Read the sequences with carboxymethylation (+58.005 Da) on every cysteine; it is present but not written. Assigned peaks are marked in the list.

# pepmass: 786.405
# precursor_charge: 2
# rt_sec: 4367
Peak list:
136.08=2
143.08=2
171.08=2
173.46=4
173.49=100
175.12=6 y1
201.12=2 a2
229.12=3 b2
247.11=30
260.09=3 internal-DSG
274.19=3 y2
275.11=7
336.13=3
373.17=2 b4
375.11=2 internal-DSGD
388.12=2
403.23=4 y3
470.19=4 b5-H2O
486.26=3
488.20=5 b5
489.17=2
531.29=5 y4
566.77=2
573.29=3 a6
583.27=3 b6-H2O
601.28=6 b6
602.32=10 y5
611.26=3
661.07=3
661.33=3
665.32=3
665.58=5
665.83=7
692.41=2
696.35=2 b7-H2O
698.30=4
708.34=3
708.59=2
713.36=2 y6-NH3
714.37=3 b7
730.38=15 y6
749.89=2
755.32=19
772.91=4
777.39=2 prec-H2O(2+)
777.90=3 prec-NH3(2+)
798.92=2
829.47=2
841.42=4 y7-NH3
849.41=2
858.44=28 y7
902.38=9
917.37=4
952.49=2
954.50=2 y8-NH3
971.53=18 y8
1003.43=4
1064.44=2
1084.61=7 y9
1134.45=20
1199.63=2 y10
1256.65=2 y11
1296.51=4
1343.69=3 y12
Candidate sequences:
1) LDSGDLLQQAQEVR, 99%
Mods: none | Monoisotopic mass: 1570.7951 Da | Bonds covered: 12 of 13 | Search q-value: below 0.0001 | Neutral mass: 1570.795 Da | Order taken from the database: L1-D2

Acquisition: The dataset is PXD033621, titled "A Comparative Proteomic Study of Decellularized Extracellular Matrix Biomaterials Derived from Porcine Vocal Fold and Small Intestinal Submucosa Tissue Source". The biological material was derived from Sus scrofa. Experimental condition: material: vocal fold; treatment: native (not decellularized). The proteins underwent trypsin digestion. MS used: Orbitrap Fusion.